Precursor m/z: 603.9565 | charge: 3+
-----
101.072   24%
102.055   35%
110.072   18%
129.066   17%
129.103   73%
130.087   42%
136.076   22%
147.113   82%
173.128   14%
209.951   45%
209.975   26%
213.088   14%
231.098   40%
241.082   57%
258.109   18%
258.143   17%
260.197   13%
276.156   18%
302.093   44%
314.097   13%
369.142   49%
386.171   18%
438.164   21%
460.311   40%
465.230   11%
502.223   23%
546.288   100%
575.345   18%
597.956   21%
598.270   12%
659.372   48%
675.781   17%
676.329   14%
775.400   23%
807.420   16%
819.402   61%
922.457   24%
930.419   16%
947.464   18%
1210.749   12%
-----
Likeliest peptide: RSKEEEEDTMDLSIK
Certainty: 90%
PTMs: none; Elemental formula: C73H124N20O31S; Precursor error: +0.8 ppm; Explained intensity: 35%; Cleavages seen: 6 of 14; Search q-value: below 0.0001; Measured neutral mass: 1808.848 Da; Residues the ladder does not order: R1-E7, T9-M10, L12-S13
Assignments: 102.055 E immonium, 129.103 y1-H2O, 130.087 y1-NH3, 147.113 y1, 260.197 y2, 460.311 y4, 502.223 b8²⁺, 575.345 y5, 597.956 precursor-H2O³⁺, 598.270 precursor-NH3³⁺, 675.781 b11²⁺, 807.420 y7, 922.457 y8

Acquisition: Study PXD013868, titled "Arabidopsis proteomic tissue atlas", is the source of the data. Organism(s): Arabidopsis thaliana. Recorded for this sample: strain: Columbia-0; genotype: wild type. The protein sample was treated with trypsin for digestion. Tandem mass spectra were obtained on Q Exactive HF by means of HCD fragmentation.